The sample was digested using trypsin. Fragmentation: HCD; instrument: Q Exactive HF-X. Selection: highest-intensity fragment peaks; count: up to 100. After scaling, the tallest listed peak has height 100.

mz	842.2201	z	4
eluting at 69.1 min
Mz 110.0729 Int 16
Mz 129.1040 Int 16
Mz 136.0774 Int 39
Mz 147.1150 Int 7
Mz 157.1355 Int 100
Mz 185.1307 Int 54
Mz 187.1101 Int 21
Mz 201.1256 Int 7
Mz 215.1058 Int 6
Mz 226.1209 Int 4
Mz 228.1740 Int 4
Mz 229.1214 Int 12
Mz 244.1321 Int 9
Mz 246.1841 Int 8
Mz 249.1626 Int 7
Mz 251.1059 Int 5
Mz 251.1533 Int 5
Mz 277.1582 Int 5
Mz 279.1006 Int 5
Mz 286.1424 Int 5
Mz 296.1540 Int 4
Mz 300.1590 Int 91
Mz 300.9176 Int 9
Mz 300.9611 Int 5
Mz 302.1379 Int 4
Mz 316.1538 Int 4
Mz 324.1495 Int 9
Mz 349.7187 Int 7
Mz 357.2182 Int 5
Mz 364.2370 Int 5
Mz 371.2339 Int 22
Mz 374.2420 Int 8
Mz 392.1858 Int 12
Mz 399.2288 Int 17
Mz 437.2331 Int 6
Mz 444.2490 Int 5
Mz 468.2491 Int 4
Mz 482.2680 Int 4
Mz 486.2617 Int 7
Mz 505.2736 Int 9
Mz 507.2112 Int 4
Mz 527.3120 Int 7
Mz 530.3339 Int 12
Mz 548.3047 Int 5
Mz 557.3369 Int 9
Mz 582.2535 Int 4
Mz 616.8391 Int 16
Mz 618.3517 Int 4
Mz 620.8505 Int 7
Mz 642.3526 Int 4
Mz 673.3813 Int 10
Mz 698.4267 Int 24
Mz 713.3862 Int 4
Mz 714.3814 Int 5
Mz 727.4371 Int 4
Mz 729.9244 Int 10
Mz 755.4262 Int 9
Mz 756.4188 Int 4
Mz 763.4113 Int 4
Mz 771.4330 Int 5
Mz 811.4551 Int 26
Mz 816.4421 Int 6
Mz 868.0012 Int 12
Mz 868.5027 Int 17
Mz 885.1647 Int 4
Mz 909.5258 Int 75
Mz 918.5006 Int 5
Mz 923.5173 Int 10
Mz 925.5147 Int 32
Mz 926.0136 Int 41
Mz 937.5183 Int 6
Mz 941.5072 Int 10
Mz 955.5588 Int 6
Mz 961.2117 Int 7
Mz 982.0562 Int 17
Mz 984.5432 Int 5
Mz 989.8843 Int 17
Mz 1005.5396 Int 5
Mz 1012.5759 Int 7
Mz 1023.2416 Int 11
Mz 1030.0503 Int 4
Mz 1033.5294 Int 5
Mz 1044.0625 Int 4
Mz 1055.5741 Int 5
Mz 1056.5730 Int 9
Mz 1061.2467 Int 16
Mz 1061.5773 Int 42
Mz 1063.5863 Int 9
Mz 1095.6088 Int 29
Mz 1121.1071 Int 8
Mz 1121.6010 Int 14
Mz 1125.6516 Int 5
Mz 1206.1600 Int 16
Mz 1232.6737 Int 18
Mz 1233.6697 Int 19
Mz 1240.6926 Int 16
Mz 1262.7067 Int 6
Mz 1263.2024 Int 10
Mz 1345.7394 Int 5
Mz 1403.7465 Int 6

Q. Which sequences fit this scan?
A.
  ALDVSLDKLGLDYLDLYLIHWPNPAGVQVK	0.99

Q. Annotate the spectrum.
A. y1+ at 147.1150 | y2+ at 246.1841 | y3+ at 374.2420 | y5+ at 530.3339 | y7+ at 698.4267 | y7++ at 349.7187 | y9+ at 909.5258 | y10+ at 1095.6088 | y10++ at 548.3047 | y11+ at 1232.6737 | y11++ at 616.8391 | y12+ at 1345.7394 | y12++ at 673.3813 | y13++ at 729.9244 | y14++ at 811.4551 | y15++ at 868.0012 | y16++ at 925.5147 | y17++ at 982.0562 | y18++ at 1063.5863 | y19++ at 1121.1071 | y21++ at 1206.1600 | y22++ at 1262.7067 | y26+++ at 989.8843 | y28+++ at 1061.2467 | b2+ at 185.1307 | b3+ at 300.1590 | b4+ at 399.2288 | b5+ at 486.2617 | b7+ at 714.3814 | b9+ at 955.5588 | b10+ at 1012.5759 | b11+ at 1125.6516 | b12+ at 1240.6926 | b12++ at 620.8505 | b13+ at 1403.7465 | b15++ at 816.4421 | y1-H2O+ at 129.1040 | y2-H2O+ at 228.1740 | y3-NH3+ at 357.2182 | b5-H2O+ at 468.2491 | a2+ at 157.1355 | a4+ at 371.2339 | int VS at 187.1101 | int SL at 201.1256 | int DV at 215.1058 | int PAG at 226.1209 | int LD at 229.1214 | int DK at 244.1321 | int YL-CO at 249.1626 | int DY-CO at 251.1059 | int IH at 251.1533 | int YL at 277.1582 | int DY at 279.1006 | int GLD at 286.1424 | int HW-CO at 296.1540 | int DVS at 302.1379 | int SLD at 316.1538 | int HW at 324.1495 | int LIH at 364.2370 | int LDY at 392.1858 | int IHW at 437.2331 | int SLDK at 444.2490 | int LDYL at 505.2736 | int DYLD at 507.2112 | imm(H) at 110.0729 | imm(Y) at 136.0774 | y15++ M+1 at 868.5027 | y16++ M+1 at 926.0136 | y28+++ M+1 at 1061.5773 | y19++ M+1 at 1121.6010 | y11+ M+1 at 1233.6697 | y22++ M+1 at 1263.2024

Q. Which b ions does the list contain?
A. b2, b3, b4, b5, b7, b9, b10, b11, b12, b13 and b15.

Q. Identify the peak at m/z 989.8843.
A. That's y26+++ at m/z 989.8843, in other words the last 26 residues (SLDKLGLDYLDLYLIHWPNPAGVQVK), charge 3+.

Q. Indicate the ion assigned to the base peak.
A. m/z 157.1355: a2+, the first 2 residues (AL), charge 1+, minus CO.

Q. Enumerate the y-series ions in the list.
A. y1, y2, y3, y5, y7, y9, y10, y11, y12, y13, y14, y15, y16, y17, y18, y19, y21, y22, y26 and y28.